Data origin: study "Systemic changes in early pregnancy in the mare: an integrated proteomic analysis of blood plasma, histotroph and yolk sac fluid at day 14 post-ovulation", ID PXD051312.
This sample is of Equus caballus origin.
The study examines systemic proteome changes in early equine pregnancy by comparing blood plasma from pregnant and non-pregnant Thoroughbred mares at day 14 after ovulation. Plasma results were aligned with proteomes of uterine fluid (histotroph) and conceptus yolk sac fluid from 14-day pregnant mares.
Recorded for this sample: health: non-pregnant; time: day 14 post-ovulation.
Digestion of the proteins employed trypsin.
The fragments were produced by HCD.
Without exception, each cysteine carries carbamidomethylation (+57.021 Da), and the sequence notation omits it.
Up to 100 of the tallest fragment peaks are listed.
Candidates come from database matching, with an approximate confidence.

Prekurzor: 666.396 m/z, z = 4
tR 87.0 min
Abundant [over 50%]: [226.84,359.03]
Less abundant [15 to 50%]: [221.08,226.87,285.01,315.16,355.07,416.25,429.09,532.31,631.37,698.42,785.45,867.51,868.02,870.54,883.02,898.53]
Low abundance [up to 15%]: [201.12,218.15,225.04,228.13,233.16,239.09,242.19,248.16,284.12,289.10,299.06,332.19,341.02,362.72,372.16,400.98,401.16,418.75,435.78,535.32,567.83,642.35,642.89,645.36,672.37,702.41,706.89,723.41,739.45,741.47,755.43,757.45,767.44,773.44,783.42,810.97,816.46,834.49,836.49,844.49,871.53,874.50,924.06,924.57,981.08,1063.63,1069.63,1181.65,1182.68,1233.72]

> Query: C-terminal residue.
Lysine, written K.

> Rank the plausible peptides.
- ISRLLDSLPADARLVLLNAVSLNAK [0.99]

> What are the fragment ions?
201.12  b2
218.15  y2
284.12  internal PAD
315.16  y3-17
332.19  y3
532.31  y5
631.37  y6
698.42  b6
702.41  y7
741.47  y14^2+
767.44  b7-18
785.45  b7
810.97  b15^2+
816.46  y8
834.49  y16^2+
867.51  b16^2+
868.02  b16^2+ isotope
870.54  a8
874.50  y17-17^2+
883.02  y17^2+
898.53  b8
924.06  b17^2+
924.57  b17^2+ isotope
981.08  b18^2+
1181.65  b11

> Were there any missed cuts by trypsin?
2, after R3 and R13.

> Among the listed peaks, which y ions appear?
y2, y3, y5, y6, y7, y8, y14, y16 and y17.

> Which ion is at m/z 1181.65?
Assignment for m/z 1181.65: b11, i.e. the first 11 residues (ISRLLDSLPAD), charge 1+.